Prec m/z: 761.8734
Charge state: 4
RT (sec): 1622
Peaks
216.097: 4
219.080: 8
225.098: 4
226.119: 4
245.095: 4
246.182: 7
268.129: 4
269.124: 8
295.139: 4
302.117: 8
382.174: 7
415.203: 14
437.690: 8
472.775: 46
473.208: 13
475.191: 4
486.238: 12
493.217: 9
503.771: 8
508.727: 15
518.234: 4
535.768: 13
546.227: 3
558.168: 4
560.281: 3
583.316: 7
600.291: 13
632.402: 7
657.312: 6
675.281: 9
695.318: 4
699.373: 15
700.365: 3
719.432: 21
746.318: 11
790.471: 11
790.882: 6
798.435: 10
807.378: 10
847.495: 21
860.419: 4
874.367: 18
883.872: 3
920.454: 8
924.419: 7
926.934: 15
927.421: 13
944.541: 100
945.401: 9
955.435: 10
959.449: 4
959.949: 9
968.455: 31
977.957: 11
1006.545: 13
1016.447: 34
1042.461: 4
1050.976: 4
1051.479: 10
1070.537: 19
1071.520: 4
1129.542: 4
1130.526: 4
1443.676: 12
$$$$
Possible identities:
1. YSSHAEAQAAINALH(ox)GSQTM(ox)PGASSSLVVK, medium, 65%
Explained peaks: [(216.097, "int SQ"), (225.098, "int SH"), (226.119, "int PGA"), (245.095, "int M(ox)P"), (246.182, "y2"), (302.117, "int M(ox)PG"), (437.690, "b8^2"), (472.775, "y10^2"), (473.208, "b9^2"), (475.191, "b4"), (508.727, "b10^2"), (518.234, "a5"), (546.227, "b5"), (632.402, "y6"), (675.281, "b6"), (719.432, "y7"), (746.318, "b7"), (790.471, "y8"), (790.882, "b15^2"), (847.495, "y9"), (874.367, "b8"), (926.934, "b18^2"), (944.541, "y10"), (945.401, "b9"), (968.455, "b19-18^2"), (1016.447, "b10"), (1042.461, "b20-17^2"), (1050.976, "b20^2"), (1051.479, "b20^2 M+1"), (1129.542, "b11")]

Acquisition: The biological source of the sample is Homo sapiens. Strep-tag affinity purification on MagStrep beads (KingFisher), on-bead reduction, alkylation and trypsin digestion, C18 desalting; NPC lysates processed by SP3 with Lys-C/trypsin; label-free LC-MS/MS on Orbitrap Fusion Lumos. Sample conditions: method: Orbitrap Fusion Lumos, label-free. Peptides were generated by digestion with trypsin. Fragmentation technique: HCD.